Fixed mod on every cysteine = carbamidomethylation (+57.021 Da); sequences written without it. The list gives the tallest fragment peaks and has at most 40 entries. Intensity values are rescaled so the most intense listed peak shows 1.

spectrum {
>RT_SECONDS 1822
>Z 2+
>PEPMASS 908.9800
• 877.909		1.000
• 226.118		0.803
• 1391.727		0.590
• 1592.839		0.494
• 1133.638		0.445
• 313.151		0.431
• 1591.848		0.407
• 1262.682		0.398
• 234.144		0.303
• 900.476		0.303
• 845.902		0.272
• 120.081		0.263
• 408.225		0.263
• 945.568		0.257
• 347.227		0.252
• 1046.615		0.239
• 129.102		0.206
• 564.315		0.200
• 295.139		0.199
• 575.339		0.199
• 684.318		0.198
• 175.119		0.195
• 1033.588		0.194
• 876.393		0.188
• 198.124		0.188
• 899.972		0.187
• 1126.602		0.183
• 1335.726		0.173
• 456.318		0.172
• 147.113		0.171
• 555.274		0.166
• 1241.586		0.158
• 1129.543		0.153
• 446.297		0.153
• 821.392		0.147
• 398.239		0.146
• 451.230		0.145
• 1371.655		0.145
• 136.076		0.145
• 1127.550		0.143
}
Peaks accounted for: 147.11 [y1]; 234.14 [y2]; 347.23 [y3]; 446.30 [y4]; 575.34 [y5]; 945.57 [y9]; 1046.62 [y10]; 1133.64 [y11]; 1262.68 [y12]; 1391.73 [y13]; 1591.85 [y15]; 226.12 [b2]; 313.15 [b3]; 555.27 [b5]; 684.32 [b6]; 1129.54 [b11]; 1371.66 [b13]; 129.10 [y1-18]; 295.14 [b3-18]; 408.23 [b4-18]; 198.12 [a2]; 899.97 [prec-18^2]; 900.48 [prec-17^2]; 1592.84 [y15 iso1]
Peptide call: PQSIQ[+0.9840]ESTGSIIEVLSK
Assignment confidence: 99%
Modifications: deamidation on Q5 | Monoisotopic mass: 1815.9466 Da | Mass error: -0.6 ppm | Cleavages seen: 13 of 16 | From protein: Peroxisomal multifunctional enzyme type 2 (HSD17B4, P51659) | Measured neutral mass: 1815.945 Da | Residues whose order the peaks leave open: P1-Q2, G9-I11

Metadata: Sample: Homo sapiens. Conditions of this sample: run type: fraction series; strain: HEK293; material: cells; fraction: 09. The proteins underwent trypsin digestion. The data were collected using HCD fragmentation.